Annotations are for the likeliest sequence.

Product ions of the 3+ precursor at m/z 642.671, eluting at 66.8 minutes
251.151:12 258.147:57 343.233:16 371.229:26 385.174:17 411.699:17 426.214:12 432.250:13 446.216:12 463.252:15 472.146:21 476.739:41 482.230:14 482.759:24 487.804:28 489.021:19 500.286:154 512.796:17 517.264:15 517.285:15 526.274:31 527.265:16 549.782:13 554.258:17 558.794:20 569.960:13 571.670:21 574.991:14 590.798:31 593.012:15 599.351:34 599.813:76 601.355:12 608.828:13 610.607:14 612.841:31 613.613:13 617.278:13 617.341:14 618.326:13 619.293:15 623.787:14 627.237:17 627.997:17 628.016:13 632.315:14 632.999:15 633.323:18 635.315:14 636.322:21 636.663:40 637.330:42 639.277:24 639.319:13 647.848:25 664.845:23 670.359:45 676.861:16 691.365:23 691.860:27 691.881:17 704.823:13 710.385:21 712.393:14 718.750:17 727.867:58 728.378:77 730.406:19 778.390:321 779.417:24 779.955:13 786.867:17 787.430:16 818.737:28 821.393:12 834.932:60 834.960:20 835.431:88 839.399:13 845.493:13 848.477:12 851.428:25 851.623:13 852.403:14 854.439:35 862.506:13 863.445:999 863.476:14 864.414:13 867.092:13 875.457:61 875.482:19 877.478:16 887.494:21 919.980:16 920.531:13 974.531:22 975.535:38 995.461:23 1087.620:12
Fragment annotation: [(863.445, "y15++"), (778.390, "y13++"), (500.286, "y4"), (835.431, "y14++ 13C"), (599.813, "b11++"), (875.457, "y7"), (834.932, "y14++"), (727.867, "y12++"), (258.147, "b3"), (670.359, "y11++"), (476.739, "b9++"), (636.663, "precursor-H2O+++"), (854.439, "y15-H2O++"), (599.351, "y5"), (590.798, "b11-H2O++"), (526.274, "b10++"), (612.841, "y10++"), (371.229, "b4"), (974.531, "y8"), (710.385, "y6-H2O"), (343.233, "a4"), (919.980, "y16++"), (517.264, "b10-H2O++"), (839.399, "b8"), (251.151, "internal HI"), (821.393, "b8-H2O"), (1087.620, "y9")]
Ranked matches:
1. SLGLTDDHIVFT[+27.9949]VPIDR | strong
Modified residues: formylation on T12
Theoretical neutral mass: 1924.9894 Da
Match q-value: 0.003
Protein match: Lipocalin 2 (LCN2, E1B6Z6)
Protein positions: 195-211
Protein's organism: Bos taurus
Precursor neutral mass: 1924.991 Da
Order not shown by the fragments: P14-R17

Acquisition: Source organism: Bos taurus. Experimental condition: material: feces; setting: rewilded free-ranging herd, forest and coastal foraging; extract: microbial cell protein, in-gel tryptic digest. The proteins underwent trypsin digestion. The mass spectrometer used for acquisition was timsTOF Pro.